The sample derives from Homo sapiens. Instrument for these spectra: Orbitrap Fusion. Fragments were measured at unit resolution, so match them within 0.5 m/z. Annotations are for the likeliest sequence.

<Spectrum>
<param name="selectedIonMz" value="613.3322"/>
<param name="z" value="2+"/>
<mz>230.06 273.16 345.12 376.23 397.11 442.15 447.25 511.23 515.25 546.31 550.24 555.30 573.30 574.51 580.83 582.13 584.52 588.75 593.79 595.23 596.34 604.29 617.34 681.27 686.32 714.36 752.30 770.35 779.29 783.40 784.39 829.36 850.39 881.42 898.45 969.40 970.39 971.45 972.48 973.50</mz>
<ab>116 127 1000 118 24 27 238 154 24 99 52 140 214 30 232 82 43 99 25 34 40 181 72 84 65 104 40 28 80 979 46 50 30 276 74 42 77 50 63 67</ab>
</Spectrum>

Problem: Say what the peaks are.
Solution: 376.23 -> y1; 447.25 -> y2; 546.31 -> y3; 617.34 -> y4; 881.42 -> y6; 345.12 -> b1; 442.15 -> b2; 779.29 -> b5; 850.39 -> b6; 686.32 -> y5-H3PO4; 783.40 -> y6-H3PO4; 511.23 -> b3-H3PO4; 582.13 -> b4-H3PO4; 681.27 -> b5-H3PO4; 752.30 -> b6-H3PO4; 604.29 -> parent-H2O^2

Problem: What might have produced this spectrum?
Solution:
1. (tmt)-DPS(ph)AVAK(tmt) 0.99